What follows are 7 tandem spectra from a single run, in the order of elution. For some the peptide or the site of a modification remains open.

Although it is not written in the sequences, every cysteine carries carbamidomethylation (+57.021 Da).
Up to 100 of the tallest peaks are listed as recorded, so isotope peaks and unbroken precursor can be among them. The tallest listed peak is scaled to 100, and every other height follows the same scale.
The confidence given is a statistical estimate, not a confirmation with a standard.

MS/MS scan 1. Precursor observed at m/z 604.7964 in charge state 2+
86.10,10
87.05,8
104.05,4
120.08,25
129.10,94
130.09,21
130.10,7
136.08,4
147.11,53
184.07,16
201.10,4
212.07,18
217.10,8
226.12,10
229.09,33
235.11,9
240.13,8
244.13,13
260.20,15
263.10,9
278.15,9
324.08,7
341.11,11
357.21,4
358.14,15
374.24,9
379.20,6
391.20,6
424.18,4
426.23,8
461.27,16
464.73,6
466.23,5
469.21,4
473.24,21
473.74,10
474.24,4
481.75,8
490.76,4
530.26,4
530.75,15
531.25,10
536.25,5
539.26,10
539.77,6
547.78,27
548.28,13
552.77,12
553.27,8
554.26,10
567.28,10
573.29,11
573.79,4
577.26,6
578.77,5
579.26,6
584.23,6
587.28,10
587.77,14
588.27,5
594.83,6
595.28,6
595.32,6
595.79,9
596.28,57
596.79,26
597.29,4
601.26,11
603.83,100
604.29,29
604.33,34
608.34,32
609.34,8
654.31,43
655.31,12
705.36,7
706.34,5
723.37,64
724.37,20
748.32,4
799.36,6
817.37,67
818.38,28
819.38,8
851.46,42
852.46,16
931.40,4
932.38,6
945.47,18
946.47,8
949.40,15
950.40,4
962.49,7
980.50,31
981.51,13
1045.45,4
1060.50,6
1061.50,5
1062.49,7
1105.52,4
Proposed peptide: NNEKDFSNLK (almost certain)
Mods: none; Monoisotopic mass: 1207.5833 Da; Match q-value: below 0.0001
Peak identities: 86.10 L/I immonium, 87.05 a1, 120.08 F immonium, 129.10 y1-H2O, 130.09 y1-NH3, 130.10 y1-H2O M+1, 147.11 y1, 201.10 a2, 212.07 b2-NH3, 217.10 internal FS-H2O, 229.09 b2, 235.11 internal FS, 244.13 internal KD, 260.20 y2, 341.11 b3-NH3, 357.21 y3-NH3, 358.14 b3, 374.24 y3, 426.23 y7(2+), 461.27 y4, 469.21 b4-NH3, 481.75 y8-H2O(2+), 490.76 y8(2+), 539.26 y9-NH3(2+), 539.77 y9-NH3(2+) M+1, 547.78 y9(2+), 548.28 y9(2+) M+1, 584.23 b5-NH3, 595.79 precursor-H2O(2+), 596.28 precursor-NH3(2+), 596.79 precursor-NH3(2+) M+1, 597.29 precursor-NH3(2+) M+2, 601.26 b5, 608.34 y5, 609.34 y5 M+1, 705.36 y6-H2O, 706.34 y6-NH3, 723.37 y6, 724.37 y6 M+1, 748.32 b6, 851.46 y7, 852.46 y7 M+1, 932.38 b8-NH3, 949.40 b8, 950.40 b8 M+1, 962.49 y8-H2O, 980.50 y8, 981.51 y8 M+1, 1045.45 b9-NH3, 1062.49 b9
Apparently also in the isolation window: FDKYSTSTMK (2+), giving 263.10 b2, 278.15 y2, 379.20 y3, 391.20 b3, 466.23 y4, 554.26 b4, 567.28 y5, 654.31 y6, 817.37 y7, 945.47 y8, 1060.50 y9

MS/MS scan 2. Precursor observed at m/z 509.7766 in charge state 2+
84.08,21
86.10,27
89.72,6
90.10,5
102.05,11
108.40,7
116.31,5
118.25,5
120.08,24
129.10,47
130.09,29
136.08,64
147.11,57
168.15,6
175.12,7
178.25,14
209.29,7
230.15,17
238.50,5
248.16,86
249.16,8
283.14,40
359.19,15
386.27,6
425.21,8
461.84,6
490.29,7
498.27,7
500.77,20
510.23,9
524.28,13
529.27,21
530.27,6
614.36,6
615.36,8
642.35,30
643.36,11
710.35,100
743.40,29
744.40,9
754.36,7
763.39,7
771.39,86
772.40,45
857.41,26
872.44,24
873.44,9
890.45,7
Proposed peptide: RWWLETK (highly likely)
Mods: none; Monoisotopic mass: 1017.5396 Da; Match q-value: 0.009
Peak identities: 84.08 K-NH3 immonium, 86.10 L/I immonium, 102.05 E immonium, 129.10 y1-H2O, 130.09 y1-NH3, 147.11 y1, 230.15 y2-H2O, 248.16 y2, 249.16 y2 M+1, 359.19 y3-H2O, 490.29 y4, 500.77 precursor-H2O(2+), 529.27 b3, 530.27 b3 M+1, 614.36 a4, 642.35 b4, 643.36 b4 M+1, 743.40 a5, 744.40 a5 M+1, 754.36 b5-NH3, 771.39 b5, 772.40 b5 M+1, 872.44 b6, 873.44 b6 M+1
Apparently also in the isolation window: YFGEVSYR (2+), giving 175.12 y1, 425.21 y3, 524.28 y4, 710.35 y6, 857.41 y7

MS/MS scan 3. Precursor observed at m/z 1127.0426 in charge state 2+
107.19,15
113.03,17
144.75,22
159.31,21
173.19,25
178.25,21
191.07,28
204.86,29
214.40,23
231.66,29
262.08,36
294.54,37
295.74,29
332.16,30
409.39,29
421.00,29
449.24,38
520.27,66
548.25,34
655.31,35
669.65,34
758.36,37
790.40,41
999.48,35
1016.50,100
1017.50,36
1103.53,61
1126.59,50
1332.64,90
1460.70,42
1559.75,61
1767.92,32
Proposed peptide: ALM[Oxidation]NFTVQGTASPEGNVASNTK (highly likely)
Mods: oxidation on M3; Monoisotopic mass: 2252.0743 Da; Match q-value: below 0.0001
Peak identities: 262.08 internal M[Oxidation]N, 332.16 b3, 449.24 y4, 520.27 y5, 790.40 y8, 999.48 y10-NH3, 1016.50 y10, 1017.50 y10 M+1, 1103.53 y11, 1332.64 y14, 1460.70 y15, 1559.75 y16

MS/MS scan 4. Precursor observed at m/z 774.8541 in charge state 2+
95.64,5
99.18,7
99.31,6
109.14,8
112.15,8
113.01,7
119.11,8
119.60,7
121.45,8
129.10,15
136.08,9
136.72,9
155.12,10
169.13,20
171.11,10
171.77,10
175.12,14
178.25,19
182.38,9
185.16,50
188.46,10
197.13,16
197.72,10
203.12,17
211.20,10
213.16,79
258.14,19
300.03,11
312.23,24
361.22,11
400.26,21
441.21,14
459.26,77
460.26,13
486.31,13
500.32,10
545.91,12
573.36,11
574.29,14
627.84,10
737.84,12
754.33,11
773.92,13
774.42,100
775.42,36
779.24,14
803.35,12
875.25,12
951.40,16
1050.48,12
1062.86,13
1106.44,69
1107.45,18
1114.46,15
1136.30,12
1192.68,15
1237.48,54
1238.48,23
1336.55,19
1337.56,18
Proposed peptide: VLVMGDMNDDPTNK (highly likely)
Mods: none; Monoisotopic mass: 1547.6960 Da; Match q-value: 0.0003
Peak identities: 129.10 y1-H2O, 185.16 a2, 213.16 b2, 312.23 b3, 459.26 y4, 460.26 y4 M+1, 574.29 y5, 803.35 y7, 1106.44 y10, 1107.45 y10 M+1, 1237.48 y11, 1238.48 y11 M+1, 1336.55 y12, 1337.56 y12 M+1

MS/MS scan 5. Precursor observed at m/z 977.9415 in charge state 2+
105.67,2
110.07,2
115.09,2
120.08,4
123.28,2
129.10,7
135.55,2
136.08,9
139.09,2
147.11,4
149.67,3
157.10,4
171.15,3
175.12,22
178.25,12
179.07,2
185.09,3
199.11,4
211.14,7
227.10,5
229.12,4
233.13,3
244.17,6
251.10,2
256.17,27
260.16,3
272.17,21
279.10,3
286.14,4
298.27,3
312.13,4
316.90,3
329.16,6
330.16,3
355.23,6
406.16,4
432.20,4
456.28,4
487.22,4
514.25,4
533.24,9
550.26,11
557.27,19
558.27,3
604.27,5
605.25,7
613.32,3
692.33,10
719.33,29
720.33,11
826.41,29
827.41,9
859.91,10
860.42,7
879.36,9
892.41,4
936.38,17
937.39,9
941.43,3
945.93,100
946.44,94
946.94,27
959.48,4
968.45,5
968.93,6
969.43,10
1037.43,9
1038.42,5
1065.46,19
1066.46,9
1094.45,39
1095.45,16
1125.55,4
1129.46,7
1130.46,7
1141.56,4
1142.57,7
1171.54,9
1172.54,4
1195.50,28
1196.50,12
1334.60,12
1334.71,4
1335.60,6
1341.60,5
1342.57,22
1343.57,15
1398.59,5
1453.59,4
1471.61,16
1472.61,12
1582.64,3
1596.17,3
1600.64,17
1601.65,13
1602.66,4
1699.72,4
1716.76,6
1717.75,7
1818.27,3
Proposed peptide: GDRLDYM[Oxidation]FDYLPYDR (highly likely)
Mods: oxidation on M7; Monoisotopic mass: 1953.8567 Da; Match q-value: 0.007
Peak identities: 120.08 F immonium, 136.08 Y immonium, 175.12 y1, 312.13 b3-NH3, 329.16 b3, 533.24 y4-NH3, 550.26 y4, 557.27 b5, 558.27 b5 M+1, 826.41 y6, 827.41 y6 M+1, 941.43 y7, 945.93 precursor-CH4SO(2+), 946.44 precursor-CH4SO(2+) M+1, 946.94 precursor-CH4SO(2+) M+2, 968.93 precursor-H2O(2+), 969.43 precursor-NH3(2+), 1065.46 b9-CH4SO, 1066.46 b9-CH4SO M+1, 1129.46 b9, 1130.46 b9 M+1, 1171.54 y9-CH4SO, 1172.54 y9-CH4SO M+1, 1334.60 y10-CH4SO, 1335.60 y10-CH4SO M+1, 1341.60 b11-CH4SO, 1398.59 y10, 1716.76 b14-CH4SO

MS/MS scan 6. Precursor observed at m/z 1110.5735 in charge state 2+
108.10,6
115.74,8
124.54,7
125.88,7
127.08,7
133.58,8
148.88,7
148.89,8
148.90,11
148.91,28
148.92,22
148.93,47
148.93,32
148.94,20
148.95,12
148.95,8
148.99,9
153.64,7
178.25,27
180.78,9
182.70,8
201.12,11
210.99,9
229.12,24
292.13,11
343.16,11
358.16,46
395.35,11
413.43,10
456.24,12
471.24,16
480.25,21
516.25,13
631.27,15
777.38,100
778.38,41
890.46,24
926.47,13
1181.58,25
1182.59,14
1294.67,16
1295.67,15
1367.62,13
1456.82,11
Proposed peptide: VEEIIENVIYQIPAEFADK (highly likely)
Mods: none; Monoisotopic mass: 2219.1362 Da; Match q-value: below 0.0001
Peak identities: 201.12 a2, 229.12 b2, 292.13 internal YQ, 343.16 internal ENV, 358.16 b3, 456.24 internal IENV, 471.24 b4, 480.25 y4, 516.25 internal PAEFA, 631.27 internal PAEFAD, 777.38 y7, 778.38 y7 M+1, 890.46 y8, 1181.58 y10, 1182.59 y10 M+1, 1294.67 y11, 1295.67 y11 M+1

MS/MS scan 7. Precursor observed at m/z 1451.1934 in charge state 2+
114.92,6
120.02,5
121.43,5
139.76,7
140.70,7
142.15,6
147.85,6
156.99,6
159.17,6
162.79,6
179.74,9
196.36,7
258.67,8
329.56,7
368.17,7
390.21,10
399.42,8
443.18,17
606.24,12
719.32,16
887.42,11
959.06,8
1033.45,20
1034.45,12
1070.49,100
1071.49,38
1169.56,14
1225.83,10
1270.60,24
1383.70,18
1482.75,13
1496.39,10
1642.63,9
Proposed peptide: LNEQRGEQDISLFDGDLNIHANM[Oxidation]AGK (about even)
Peak identities: 1070.49 b9, 1071.49 b9 M+1, 1270.60 b11, 1383.70 b12

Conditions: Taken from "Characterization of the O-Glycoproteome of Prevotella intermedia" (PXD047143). The biological source of the sample is Prevotella intermedia ATCC 25611 = DSM 20706. Sample details: strain: ATCC 25611. enzyme=trypsin. Data acquired on Orbitrap Fusion Lumos.